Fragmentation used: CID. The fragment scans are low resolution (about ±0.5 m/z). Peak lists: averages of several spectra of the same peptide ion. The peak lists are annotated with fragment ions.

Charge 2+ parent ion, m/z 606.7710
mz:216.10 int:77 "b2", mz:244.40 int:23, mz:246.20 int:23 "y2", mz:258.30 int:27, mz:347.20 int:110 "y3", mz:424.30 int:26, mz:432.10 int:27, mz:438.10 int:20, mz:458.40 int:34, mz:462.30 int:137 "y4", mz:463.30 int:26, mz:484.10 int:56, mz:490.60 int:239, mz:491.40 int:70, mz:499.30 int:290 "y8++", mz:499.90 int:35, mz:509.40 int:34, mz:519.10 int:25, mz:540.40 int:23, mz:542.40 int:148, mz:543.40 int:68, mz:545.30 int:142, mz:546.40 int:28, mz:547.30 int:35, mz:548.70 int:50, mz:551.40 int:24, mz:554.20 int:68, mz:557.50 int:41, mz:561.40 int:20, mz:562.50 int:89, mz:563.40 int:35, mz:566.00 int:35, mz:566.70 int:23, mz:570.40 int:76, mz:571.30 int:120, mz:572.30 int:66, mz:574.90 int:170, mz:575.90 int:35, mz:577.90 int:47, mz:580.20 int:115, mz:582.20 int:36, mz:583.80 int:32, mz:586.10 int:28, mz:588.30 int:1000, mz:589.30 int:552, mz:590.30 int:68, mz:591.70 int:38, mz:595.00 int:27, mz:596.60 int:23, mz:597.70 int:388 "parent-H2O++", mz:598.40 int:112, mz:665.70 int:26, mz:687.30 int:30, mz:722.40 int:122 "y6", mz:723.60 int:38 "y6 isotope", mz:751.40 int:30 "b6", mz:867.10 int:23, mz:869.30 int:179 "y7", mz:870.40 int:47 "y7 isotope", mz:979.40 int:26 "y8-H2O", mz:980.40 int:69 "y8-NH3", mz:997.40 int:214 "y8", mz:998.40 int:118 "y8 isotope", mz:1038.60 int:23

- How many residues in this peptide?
  10 amino acid residues.

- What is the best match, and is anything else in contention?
  SQQM[Oxidation]IM[Oxidation]DTAR
Confidence: very high, 99%

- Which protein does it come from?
  18S rRNA (guanine-N(7))-methyltransferase bud23 (bud23, Q10162), residues 165 to 174.

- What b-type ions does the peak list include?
  b2 and b6.